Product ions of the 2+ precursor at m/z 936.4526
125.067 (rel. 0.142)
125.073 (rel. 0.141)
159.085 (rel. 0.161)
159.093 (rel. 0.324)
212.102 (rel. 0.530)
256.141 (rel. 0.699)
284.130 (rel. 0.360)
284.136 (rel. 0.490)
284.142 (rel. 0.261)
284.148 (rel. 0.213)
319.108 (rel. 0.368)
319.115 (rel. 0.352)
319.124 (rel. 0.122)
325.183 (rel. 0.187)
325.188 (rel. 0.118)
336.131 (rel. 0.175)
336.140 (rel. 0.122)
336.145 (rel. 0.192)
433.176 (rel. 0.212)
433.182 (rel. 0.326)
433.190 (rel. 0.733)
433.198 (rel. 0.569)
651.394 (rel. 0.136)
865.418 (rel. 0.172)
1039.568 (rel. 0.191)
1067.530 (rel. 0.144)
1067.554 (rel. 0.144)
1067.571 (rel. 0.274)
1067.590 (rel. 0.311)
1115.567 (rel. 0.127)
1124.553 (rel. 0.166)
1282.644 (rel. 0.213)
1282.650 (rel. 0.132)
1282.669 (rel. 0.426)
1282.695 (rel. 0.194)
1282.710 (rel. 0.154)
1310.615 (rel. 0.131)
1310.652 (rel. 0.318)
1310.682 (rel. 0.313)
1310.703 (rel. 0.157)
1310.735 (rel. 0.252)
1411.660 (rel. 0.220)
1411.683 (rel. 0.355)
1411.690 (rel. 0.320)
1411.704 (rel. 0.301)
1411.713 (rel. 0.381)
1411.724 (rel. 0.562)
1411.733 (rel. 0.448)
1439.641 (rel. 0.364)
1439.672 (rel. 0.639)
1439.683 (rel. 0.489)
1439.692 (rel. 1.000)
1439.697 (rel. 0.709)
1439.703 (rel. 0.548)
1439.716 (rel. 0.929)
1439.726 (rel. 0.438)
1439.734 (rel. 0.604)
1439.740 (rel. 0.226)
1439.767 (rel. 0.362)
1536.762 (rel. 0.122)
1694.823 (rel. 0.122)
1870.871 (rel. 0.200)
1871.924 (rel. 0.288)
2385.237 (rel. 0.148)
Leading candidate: PNILGRTWEGWEPWM - near certain
PTMs: none | Formula: C88H122N22O22S | Theoretical neutral mass: 1870.8825 Da | Matched intensity: 21% | Bond coverage: 7 of 14 | Protein match: DNA-dependent protein kinase catalytic subunit (PRKDC, P78527) | Protein's organism: Homo sapiens | Measured neutral mass: 1870.891 Da | Stretches of unproven order: P1-N2, L4-R6, T7-E9, G10-W11, W14-M15
Assignments: 159.09 [imm(W)] | 212.10 [b2] | 325.19 [b3] | 336.14 [y2] | 433.19 [y3] | 651.39 [b6] | 1039.57 [a9] | 1067.57 [b9] | 1282.67 [a11] | 1310.65 [b11] | 1411.71 [a12] | 1439.70 [b12] | 1536.76 [b13]

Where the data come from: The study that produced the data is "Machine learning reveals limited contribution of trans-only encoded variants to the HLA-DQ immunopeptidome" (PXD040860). Species of origin: Homo sapiens. Sample conditions: run type: fraction series; strain: IHW09013; material: HLA-homozygous B lymphoblastoid cells; medium: RPMI with 15% fetal bovine serum and sodium pyruvate; extract: HLA-DQ-bound peptides (SPVL3 antibody affinity eluate); fraction: RP-HPLC fraction 27. There was no protease digestion in this experiment. Analysis was carried out on TripleTOF 5600.